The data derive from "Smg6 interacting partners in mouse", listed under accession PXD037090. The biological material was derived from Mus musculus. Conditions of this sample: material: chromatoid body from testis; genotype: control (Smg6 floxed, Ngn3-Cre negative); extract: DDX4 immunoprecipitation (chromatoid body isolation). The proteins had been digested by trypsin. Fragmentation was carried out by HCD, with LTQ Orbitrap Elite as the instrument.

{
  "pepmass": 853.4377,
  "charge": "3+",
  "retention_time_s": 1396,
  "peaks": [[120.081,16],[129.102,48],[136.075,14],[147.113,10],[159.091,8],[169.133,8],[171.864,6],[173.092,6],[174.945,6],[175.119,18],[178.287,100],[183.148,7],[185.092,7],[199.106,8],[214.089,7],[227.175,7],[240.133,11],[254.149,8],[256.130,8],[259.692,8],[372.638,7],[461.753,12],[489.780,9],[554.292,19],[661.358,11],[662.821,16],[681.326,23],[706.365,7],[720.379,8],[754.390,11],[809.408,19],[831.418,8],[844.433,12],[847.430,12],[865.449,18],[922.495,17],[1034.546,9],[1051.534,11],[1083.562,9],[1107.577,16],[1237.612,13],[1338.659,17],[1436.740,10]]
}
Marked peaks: {"120.081": "F immonium", "173.092": "b2", "175.119": "y1", "254.149": "b3-H2O", "461.753": "y7²⁺", "489.780": "b9²⁺", "554.292": "b10²⁺", "661.358": "b12²⁺", "681.326": "y5", "720.379": "b7-NH3", "754.390": "b14²⁺", "809.408": "y6", "847.430": "y14²⁺", "865.449": "b8", "922.495": "y7", "1051.534": "y8", "1107.577": "b10", "1237.612": "y10", "1338.659": "y11", "1436.740": "b13"}
Leading candidate: ATVRPPDQLELTDAELKEEFTR
Confidence in the match: 99%
PTMs: none
Elemental formula: C111H180N30O39
Calculated mass: 2557.3024 Da
Share of listed intensity explained: 45%
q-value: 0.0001
From protein: Dynein axonemal intermediate chain 1 (Dnai1, Q8C0M8)
Order not fixed by the main ion series: A1-T2, V3-Q8, E18-T21